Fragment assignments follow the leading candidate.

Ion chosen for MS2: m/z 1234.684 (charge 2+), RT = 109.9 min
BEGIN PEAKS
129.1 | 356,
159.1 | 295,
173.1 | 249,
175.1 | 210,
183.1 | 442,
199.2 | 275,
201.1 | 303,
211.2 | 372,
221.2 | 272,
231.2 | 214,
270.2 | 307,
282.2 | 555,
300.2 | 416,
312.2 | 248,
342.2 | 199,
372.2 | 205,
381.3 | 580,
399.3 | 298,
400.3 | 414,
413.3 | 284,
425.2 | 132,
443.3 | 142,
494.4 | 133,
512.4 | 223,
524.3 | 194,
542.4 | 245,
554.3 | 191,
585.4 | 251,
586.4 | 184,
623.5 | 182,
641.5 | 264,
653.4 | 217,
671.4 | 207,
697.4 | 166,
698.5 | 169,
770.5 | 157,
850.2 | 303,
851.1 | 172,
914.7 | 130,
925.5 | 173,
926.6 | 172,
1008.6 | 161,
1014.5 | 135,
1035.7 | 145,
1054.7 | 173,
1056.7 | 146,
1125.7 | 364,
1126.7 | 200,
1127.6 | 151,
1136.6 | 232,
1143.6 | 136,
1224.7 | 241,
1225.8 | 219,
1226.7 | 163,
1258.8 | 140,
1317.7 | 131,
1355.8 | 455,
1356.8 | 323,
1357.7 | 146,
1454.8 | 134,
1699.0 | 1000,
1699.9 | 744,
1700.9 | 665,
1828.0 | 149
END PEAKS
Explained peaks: 1699.0 y15 | 1699.9 y15 M+1 | 381.3 b4-H2O | 282.2 b3-H2O | 1355.8 y12 | 300.2 b3 | 400.3 y3 | 1125.7 y10 | 1356.8 y12 M+1 | 850.2 y15++ | 399.3 b4 | 199.2 b2 | 641.5 b6 | 585.4 y5 | 1224.7 y11 | 512.4 b5 | 175.1 y1 | 1126.7 y10 M+1 | 623.5 b6-H2O | 925.5 y8 | 1054.7 y9 | 698.5 y6 | 770.5 b7 | 1828.0 y16 | 1035.7 y18++ | 1014.5 b9 | 1454.8 y13 | 494.4 b5-H2O | 914.7 y16++
Candidates, best first:
1. VVTVLEEPFVMVAENILGQPKR 99%
PTMs: none
Share of listed intensity explained: 52%
Bonds covered: 16 of 21
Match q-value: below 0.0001
Organism: Mus musculus

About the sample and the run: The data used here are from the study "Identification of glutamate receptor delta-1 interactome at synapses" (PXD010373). Source species: Mus musculus. Sample conditions: strain: Swiss; material: brain synaptic membrane fraction; time: postnatal day 15; extract: immunoprecipitation, on-bead tryptic digest. Digestion was done with trypsin. Instrument = Orbitrap Fusion Lumos; fragmentation = HCD. MS2 resolution: low (0.5 m/z tolerance).